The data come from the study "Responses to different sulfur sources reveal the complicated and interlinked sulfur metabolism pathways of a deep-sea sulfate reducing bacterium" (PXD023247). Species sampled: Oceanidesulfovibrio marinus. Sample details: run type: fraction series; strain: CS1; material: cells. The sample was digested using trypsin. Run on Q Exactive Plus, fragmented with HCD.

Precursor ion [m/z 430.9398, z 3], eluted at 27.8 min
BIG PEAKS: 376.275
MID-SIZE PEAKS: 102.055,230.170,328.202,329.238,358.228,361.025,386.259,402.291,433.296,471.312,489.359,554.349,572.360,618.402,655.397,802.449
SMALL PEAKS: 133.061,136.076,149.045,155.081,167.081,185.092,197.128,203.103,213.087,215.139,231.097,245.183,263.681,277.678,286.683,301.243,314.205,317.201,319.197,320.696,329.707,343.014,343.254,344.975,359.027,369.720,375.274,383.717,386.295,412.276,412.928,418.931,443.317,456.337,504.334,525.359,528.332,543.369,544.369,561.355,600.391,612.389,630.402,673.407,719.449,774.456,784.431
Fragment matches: 376.275 = y1 | 489.359 = y2 | 358.228 = b1 | 471.312 = b2 | 230.170 = intact tag | 572.360 = b3 | 102.055 = immonium E | 618.402 = y3 | 802.449 = b5 | 655.397 = b4-H2O | 554.349 = b3-H2O | 673.407 = b4 | 197.128 = LT-H2O internal | 231.097 = TE internal | 719.449 = y4 | 185.092 = TT-H2O internal | 600.391 = y3-H2O | 203.103 = TT internal | 544.369 = a3 | 443.317 = a2 | 245.183 = y2^2 | 774.456 = a5 | 215.139 = LT internal | 213.087 = TE-H2O internal
ID: [TMT6plex]-QLTTEIK[TMT6plex]
Probability: 99%
Mods: a TMT 6/10/11-plex tag on the N-terminus and a TMT 6/10/11-plex tag on K7
Formula: C52[13C]8H105N11[15N]2O17
Monoisotopic mass: 1289.7960 Da
Mass error: +1.2 ppm
Intensity explained: 60%
Bonds covered: 6 of 6
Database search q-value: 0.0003
Source protein: Small ribosomal subunit protein bS18 (rpsR, A0A6P1ZH81)
Location: 57-63
Precursor neutral mass: 1289.798 Da